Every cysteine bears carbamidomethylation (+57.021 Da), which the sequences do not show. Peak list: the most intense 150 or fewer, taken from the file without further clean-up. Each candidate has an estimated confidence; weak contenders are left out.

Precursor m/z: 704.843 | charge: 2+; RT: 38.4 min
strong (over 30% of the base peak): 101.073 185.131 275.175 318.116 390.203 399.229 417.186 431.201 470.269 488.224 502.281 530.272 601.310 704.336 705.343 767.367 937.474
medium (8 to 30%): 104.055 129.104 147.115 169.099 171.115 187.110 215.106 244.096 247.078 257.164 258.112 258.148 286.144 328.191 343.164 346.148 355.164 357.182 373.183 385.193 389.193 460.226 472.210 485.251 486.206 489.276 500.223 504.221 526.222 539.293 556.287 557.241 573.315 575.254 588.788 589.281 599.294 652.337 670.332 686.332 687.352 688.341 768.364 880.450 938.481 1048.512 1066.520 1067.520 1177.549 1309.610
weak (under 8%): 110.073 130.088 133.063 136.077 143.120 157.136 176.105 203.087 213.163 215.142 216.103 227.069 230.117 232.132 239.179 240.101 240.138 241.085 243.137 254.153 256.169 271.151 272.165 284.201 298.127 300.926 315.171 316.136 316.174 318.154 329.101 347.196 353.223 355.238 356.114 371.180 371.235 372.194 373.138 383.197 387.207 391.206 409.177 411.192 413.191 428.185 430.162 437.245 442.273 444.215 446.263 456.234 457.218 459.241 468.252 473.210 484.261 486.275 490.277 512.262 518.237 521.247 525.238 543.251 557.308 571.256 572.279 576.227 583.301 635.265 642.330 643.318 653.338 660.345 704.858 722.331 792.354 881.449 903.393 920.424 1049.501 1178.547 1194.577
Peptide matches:
1. VDQEGLDYVDQK, probability 0.99
Modifications: none
Elemental formula: C60H93N15O24
Theoretical neutral mass: 1407.6518 Da
Bond coverage: 11 of 11
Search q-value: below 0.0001
Neutral mass: 1407.671 Da
Stretches of unproven order: none
Peak identities: 101.073 is Q immonium | 129.104 is y1-H2O | 130.088 is y1-NH3 | 136.077 is Y immonium | 147.115 is y1 | 187.110 is a2 | 215.106 is b2 | 257.164 is y2-H2O | 258.148 is y2-NH3 | 275.175 is y2 | 286.144 is internal-GLD | 315.171 is a3 | 343.164 is b3 | 372.194 is y3-H2O | 373.138 is internal-DQE | 390.203 is y3 | 391.206 is y3 13C | 430.162 is internal-DQEG | 444.215 is a4 | 472.210 is b4 | 473.210 is b4 13C | 489.276 is y4 | 490.277 is y4 13C | 588.788 is y10-H2O++ | 589.281 is y10-NH3++ | 652.337 is y5 | 653.338 is y5 13C | 767.367 is y6 | 768.364 is y6 13C | 880.450 is y7 | 881.449 is y7 13C | 903.393 is b8-NH3 | 937.474 is y8 | 938.481 is y8 13C | 1048.512 is y9-H2O | 1049.501 is y9-NH3 | 1066.520 is y9 | 1067.520 is y9 13C | 1177.549 is y10-NH3 | 1178.547 is y10-NH3 13C | 1194.577 is y10 | 1309.610 is y11

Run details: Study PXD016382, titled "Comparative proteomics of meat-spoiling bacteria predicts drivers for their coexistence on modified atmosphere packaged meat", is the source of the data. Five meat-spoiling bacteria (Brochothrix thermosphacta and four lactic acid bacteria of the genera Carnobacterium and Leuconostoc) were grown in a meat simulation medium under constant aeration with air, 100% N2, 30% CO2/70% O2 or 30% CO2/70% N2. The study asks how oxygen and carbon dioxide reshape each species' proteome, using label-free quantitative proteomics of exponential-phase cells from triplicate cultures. Digested with trypsin. Instrument used: Q Exactive HF-X. Fragmentation used: HCD.